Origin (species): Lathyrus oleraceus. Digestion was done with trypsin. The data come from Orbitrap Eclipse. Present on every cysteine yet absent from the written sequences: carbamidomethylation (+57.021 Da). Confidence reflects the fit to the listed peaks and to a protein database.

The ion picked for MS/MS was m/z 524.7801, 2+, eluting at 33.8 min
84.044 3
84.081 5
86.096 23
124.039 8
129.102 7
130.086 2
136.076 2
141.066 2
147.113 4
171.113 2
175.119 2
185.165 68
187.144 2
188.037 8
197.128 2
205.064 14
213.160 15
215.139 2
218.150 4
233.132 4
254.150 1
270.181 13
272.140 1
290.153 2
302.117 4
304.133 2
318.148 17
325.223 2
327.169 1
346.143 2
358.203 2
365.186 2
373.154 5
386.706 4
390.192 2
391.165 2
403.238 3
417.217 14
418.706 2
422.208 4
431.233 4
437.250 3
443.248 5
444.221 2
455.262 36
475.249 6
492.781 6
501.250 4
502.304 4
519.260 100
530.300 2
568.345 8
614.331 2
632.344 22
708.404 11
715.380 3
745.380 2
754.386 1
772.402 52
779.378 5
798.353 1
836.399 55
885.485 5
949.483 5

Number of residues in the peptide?
The peptide has 10 residues.

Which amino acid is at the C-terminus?
K, that is, lysine.

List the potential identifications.
VLGM[Oxidation]IPGM[Oxidation]AK (99%)

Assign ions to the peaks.
84.081 immonium K-NH3; 86.096 immonium L/I; 129.102 y1-H2O; 130.086 y1-NH3; 147.113 y1; 171.113 LG internal; 185.165 a2; 205.064 GM[Oxidation] internal; 213.160 b2; 218.150 y2; 270.181 b3; 302.117 PGM[Oxidation] internal; 318.148 LGM[Oxidation] internal; 365.186 y3; 373.154 PGM[Oxidation]A internal; 386.706 y8-CH4SO²⁺; 390.192 y7²⁺; 417.217 b4; 418.706 y8²⁺; 422.208 y4; 431.233 LGM[Oxidation]I internal; 443.248 y9-CH4SO²⁺; 455.262 y5-CH4SO; 475.249 y9²⁺; 492.781 precursor-CH4SO²⁺; 502.304 a5; 519.260 y5; 530.300 b5; 568.345 y6-CH4SO; 632.344 y6; 715.380 y7-CH4SO; 772.402 y8-CH4SO; 779.378 y7; 836.399 y8; 885.485 y9-CH4SO; 949.483 y9